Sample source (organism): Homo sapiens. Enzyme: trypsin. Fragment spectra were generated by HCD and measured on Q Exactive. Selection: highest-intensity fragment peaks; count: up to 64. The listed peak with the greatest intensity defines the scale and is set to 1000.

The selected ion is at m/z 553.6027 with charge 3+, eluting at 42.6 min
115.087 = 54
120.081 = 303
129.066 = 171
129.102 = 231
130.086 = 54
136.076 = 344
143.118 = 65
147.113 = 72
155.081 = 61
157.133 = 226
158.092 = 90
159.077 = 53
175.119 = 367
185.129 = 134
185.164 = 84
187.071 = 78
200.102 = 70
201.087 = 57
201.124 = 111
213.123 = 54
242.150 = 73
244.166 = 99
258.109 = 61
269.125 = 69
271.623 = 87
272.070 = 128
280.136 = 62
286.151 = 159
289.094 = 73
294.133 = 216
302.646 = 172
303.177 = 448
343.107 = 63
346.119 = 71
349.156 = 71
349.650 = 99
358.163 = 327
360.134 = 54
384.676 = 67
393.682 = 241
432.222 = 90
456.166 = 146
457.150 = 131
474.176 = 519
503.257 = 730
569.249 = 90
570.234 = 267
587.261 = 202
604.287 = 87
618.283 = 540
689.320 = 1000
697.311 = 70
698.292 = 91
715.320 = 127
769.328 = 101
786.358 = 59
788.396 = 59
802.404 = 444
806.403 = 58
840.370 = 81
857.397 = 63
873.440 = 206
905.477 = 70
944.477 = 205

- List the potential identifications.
  QC[Carbamidomethyl]ANLQAAIADAEQR (0.99)

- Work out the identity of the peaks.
  175.119 (y1), 303.177 (y2), 432.222 (y3), 503.257 (y4), 618.283 (y5), 689.320 (y6), 802.404 (y7), 873.440 (y8), 944.477 (y9), 289.094 (b2), 360.134 (b3), 474.176 (b4), 587.261 (b5), 715.320 (b6), 786.358 (b7), 857.397 (b8), 158.092 (y1-17), 286.151 (y2-17), 272.070 (b2-17), 343.107 (b3-17), 456.166 (b4-18), 457.150 (b4-17), 569.249 (b5-18), 570.234 (b5-17), 697.311 (b6-18), 698.292 (b6-17), 769.328 (b7-17), 840.370 (b8-17), 157.133 (int(AI-28)), 159.077 (int(AD-28)), 185.129 (int(AI)), 187.071 (int(AD)), 200.102 (int(QA)), 201.087 (int(AE)), 242.150 (int(LQ)), 258.109 (int(EQ)), 346.119 (int(C[Carbamidomethyl]AN))